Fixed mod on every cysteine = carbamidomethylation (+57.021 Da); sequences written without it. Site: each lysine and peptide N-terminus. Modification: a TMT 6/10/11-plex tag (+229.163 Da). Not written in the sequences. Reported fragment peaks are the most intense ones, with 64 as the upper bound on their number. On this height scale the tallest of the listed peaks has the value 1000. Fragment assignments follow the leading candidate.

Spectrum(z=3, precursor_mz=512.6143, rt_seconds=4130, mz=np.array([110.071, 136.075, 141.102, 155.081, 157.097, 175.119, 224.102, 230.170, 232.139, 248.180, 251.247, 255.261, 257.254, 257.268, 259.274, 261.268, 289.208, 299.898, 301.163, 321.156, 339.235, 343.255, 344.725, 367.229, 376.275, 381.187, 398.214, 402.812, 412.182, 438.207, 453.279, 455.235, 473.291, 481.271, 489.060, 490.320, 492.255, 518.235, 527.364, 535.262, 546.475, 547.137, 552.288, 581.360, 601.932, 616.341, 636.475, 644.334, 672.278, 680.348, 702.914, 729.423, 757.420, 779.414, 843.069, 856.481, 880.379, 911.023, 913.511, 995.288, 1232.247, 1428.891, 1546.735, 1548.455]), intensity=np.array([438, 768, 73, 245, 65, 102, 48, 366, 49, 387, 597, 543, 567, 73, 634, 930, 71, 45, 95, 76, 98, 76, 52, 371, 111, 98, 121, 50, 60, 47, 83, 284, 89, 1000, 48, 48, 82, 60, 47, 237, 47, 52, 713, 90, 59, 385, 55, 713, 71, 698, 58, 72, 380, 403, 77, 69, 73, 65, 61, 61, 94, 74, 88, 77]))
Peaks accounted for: y1 +R (175.119), y2 +G (232.139), y3 +S(-h2o) (301.163), y4 +P (398.214), y5 +G (455.235), y6 +P (552.288), y8 +GA (680.348), y9 +V (779.414), b1 +H (367.229), b2 +N (481.271), b3 +Y (644.334), b4 +L (757.420), b5 +V (856.481), b6 +G (913.511), y4-NH3 (381.187), y5-NH3 (438.207), y6-NH3 (535.262), a1 (339.235), a2 (453.279), a3 (616.341), a4 (729.423), int PG (155.081), int VG (157.097), int GPS(-h2o) (224.102), int PGPS(-h2o) (321.156), imm(H) (110.071), imm(Y) (136.075), tag ion (230.170)
Ranking:
1) HNYLVGAPGPS(-h2o)GR: good
Monoisotopic mass: 1534.8207 Da
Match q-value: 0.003
Protein: Uncharacterized protein (MGAL_10B003274, A0A8B6EZW5)
Organism: Mytilus galloprovincialis
Precursor neutral mass: 1534.821 Da
Order taken from the database: none

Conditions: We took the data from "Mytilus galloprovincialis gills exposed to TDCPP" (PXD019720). The sample material stems from Mytilus galloprovincialis. Sample details: run type: fraction series; material: gills; mixed conditions: control, solvent control (acetone) and TDCPP 10 µg/L at 7 and 28 days; extract: high pH reversed-phase peptide fraction; fraction: fraction 8. The protein sample was treated with trypsin for digestion. The data come from LTQ Orbitrap Elite.